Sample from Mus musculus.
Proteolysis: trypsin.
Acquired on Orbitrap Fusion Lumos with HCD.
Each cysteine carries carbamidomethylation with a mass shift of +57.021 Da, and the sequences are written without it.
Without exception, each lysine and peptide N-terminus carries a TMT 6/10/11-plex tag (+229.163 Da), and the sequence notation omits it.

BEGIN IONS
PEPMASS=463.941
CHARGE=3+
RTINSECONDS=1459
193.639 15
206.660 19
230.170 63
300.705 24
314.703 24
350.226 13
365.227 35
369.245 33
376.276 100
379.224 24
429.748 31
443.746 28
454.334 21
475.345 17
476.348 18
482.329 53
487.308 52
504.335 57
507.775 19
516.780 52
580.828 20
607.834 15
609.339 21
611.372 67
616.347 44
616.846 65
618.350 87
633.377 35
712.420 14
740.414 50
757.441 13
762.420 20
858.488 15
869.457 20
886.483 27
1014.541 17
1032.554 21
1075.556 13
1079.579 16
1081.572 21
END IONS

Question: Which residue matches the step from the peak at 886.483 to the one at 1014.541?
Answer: Between the peaks lies a gap of 128.058, matching glutamine (Q), for which the residue mass is 128.059.

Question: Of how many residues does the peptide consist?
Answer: Residue count: 7.

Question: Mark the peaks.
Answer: 376.276 (y1 +K); 504.335 (y2 +Q); 633.377 (y3 +E); 762.420 (y4 +E); 193.639 (b1²⁺ +R); 314.703 (b3²⁺ +IE); 757.441 (b4 +E); 379.224 (b4²⁺); 886.483 (b5 +E); 443.746 (b5²⁺); 1014.541 (b6 +Q); 507.775 (b6²⁺); 487.308 (y2-NH3); 616.347 (y3-NH3); 482.329 (b2-NH3); 611.372 (b3-NH3); 740.414 (b4-NH3); 869.457 (b5-NH3); 858.488 (a5); 230.170 (whole tag)

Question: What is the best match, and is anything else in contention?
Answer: RIEEEQK
Assignment confidence: very likely, 85%
Lower-ranked matches: RLEEEQK - long shot, 15%
The sequence fits with Ile and with Leu.

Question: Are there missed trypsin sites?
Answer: 1, namely after R1.

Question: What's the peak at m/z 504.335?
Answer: The m/z 504.335 peak is y2, meaning the last 2 residues (QK), charge 1+.

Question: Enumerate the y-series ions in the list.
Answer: y1, y2, y3 and y4.

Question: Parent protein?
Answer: Tyrosine-protein phosphatase non-receptor type 11 (Ptpn11, P35235), residues 528 to 534 (not unique: other genes encoding it, 1).